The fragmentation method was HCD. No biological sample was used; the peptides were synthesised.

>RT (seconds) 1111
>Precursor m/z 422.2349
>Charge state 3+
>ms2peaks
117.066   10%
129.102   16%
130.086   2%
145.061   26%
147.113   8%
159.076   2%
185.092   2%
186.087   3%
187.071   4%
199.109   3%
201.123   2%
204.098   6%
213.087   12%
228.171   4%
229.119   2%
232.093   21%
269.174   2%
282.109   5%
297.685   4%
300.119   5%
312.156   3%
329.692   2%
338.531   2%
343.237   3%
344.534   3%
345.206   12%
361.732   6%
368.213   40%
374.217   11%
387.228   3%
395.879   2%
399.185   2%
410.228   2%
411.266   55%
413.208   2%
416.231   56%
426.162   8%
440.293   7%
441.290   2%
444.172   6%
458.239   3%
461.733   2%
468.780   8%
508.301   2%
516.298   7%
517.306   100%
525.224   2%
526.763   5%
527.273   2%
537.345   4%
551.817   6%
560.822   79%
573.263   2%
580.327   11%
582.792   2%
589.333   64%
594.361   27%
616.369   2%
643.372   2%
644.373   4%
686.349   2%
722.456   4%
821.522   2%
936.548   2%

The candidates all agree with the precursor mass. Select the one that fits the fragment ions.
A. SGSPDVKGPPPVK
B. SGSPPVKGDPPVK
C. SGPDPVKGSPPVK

Choice A, SGSPDVKGPPPVK. b and y ions matched: 20 for A, 12 for B and 8 for C.

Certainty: 0.99
Fragment ions:
147.11	y1 +K
343.24	y3 +PV
537.35	y5 +PP
269.17	y5²⁺
594.36	y6 +G
297.69	y6²⁺
722.46	y7 +K
361.73	y7²⁺
821.52	y8 +V
411.27	y8²⁺
936.55	y9 +D
468.78	y9²⁺
517.31	y10²⁺ +P
345.21	y10³⁺
560.82	y11²⁺ +S
374.22	y11³⁺
589.33	y12²⁺ +G
145.06	b2 +SG
232.09	b3 +S
444.17	b5 +PD
413.21	b9²⁺
461.73	b10²⁺ +P
129.10	y1-H2O
130.09	y1-NH3
228.17	y2-H2O
508.30	y10-H2O²⁺
551.82	y11-H2O²⁺
580.33	y12-H2O²⁺
426.16	b5-H2O
117.07	a2
204.10	a3
416.23	precursor-H2O³⁺
185.09	internal SP
213.09	internal PD
282.11	internal SPD-H2O
300.12	internal SPD
312.16	internal PDV
399.19	internal SPDV